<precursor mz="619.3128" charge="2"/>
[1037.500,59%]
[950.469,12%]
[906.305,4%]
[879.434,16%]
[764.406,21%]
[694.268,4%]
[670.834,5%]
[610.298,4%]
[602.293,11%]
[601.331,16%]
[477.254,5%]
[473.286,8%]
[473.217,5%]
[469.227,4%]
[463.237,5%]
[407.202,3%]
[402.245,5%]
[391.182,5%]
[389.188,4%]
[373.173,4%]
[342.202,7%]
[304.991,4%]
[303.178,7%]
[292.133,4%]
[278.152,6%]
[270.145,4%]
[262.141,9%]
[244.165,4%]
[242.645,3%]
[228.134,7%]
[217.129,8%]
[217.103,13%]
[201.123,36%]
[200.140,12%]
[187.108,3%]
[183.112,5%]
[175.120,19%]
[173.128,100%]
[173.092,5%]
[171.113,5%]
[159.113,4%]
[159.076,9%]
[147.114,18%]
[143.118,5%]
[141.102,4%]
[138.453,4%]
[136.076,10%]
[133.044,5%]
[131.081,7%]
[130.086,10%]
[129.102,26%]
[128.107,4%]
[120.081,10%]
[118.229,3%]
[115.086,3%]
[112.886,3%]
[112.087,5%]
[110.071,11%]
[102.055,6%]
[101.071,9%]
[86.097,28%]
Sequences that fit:
  TVSADYQAVQR	0.99
Chemical formula: C52H84N16O19 | Monoisotopic mass: 1236.6099 Da | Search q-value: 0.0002
Explained peaks: 175.120 = y1, 303.178 = y2, 402.245 = y3, 473.286 = y4, 764.406 = y6, 879.434 = y7, 950.469 = y8, 1037.500 = y9, 201.123 = b2, 183.112 = b2-H2O, 270.145 = b3-H2O, 173.128 = a2, 131.081 = internal SA-CO, 143.118 = internal AV-CO, 159.076 = internal SA, 159.113 = internal VS-CO, 171.113 = internal AV, 187.108 = internal VS, 200.140 = internal VQ-CO, 228.134 = internal VQ, 373.173 = internal VSAD, 101.071 = immonium Q, 112.087 = immonium R-NH3, 136.076 = immonium Y

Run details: Cleavage enzyme: trypsin. The mass spectrometer used was Q Exactive HF-X, with HCD as the fragmentation method.